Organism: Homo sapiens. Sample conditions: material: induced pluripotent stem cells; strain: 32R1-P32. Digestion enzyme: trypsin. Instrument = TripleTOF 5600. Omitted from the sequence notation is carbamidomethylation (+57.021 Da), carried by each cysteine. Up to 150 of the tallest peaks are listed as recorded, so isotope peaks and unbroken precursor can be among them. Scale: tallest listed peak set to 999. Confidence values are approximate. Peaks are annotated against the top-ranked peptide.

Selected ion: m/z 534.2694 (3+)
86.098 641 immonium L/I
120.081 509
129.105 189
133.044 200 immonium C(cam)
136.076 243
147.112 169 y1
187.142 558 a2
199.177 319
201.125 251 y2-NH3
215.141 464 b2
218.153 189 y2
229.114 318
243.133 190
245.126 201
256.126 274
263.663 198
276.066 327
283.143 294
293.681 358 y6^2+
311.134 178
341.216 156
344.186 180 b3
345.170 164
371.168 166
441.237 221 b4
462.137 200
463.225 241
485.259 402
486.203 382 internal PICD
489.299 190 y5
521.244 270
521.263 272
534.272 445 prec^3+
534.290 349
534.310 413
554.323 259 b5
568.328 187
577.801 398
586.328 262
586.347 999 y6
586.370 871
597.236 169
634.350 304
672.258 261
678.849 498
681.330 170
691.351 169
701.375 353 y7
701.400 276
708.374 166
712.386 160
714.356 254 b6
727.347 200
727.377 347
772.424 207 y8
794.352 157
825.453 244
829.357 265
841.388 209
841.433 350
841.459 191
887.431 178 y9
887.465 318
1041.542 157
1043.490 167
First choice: TLEPICDADPSALAK
How sure: strong
Modifications: only the fixed ones
Error: +3.1 ppm
Share of listed intensity explained: 34%
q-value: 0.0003
Source protein: RNA-binding protein 26 (RBM26, Q5T8P6)
Taxon: Homo sapiens
Measured neutral mass: 1599.786 Da
Stretches of unproven order: T1-L2, S11-L13